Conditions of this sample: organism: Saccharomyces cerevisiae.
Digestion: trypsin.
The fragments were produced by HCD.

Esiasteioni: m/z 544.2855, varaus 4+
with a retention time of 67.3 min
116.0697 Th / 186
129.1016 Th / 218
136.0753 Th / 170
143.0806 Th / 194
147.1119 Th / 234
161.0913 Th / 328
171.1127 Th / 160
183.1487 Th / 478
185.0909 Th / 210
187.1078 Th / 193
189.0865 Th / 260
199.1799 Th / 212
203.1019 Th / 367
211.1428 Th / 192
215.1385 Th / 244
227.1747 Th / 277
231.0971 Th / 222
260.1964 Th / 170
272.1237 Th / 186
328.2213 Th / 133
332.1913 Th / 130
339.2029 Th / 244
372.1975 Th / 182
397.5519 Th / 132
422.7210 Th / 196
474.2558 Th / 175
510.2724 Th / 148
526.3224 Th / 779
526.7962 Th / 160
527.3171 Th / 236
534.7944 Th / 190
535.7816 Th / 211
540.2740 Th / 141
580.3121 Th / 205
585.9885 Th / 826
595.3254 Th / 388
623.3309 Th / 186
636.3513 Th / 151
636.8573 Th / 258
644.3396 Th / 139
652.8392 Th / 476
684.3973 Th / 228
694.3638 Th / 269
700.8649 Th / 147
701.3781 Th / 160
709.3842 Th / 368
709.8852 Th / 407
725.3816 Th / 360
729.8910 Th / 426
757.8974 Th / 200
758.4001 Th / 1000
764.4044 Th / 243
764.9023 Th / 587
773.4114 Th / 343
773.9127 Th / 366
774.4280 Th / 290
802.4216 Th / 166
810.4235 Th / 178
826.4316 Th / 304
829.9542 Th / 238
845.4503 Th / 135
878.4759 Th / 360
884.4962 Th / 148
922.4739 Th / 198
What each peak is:
147.1119 y1 +K
332.1913 y3 +GQ
474.2558 y8²⁺
595.3254 y10²⁺ +NK
652.8392 y11²⁺ +N(deam)
709.3842 y12²⁺ +L
773.4114 y13²⁺ +Q
829.9542 y14²⁺ +I
878.4759 y15²⁺ +P
585.9885 y15³⁺
189.0865 b2 +ST
129.1016 y1-H2O
700.8649 y12-NH3²⁺
764.4044 y13-H2O²⁺
764.9023 y13-NH3²⁺
272.1237 b3-H2O
161.0913 a2
725.3816 precursor³⁺
339.2029 int(PIQ)
709.8852 y12²⁺ isotope
773.9127 y13²⁺ isotope
Assignment: STTEPIQLN(deam)NKHDLHLGQK
P(correct): 90%
Not ruled out: STTEPIQLNN(deam)KHDLHLGQK, probability 10%
Positional isomers that this scan does not fully resolve.
Intensity explained: 40%
Bonds covered: 10 of 18
Measured neutral mass: 2173.113 Da
Order not shown by the fragments: S1-T2, T3-E4, N10-K11, H12-L16, G17-Q18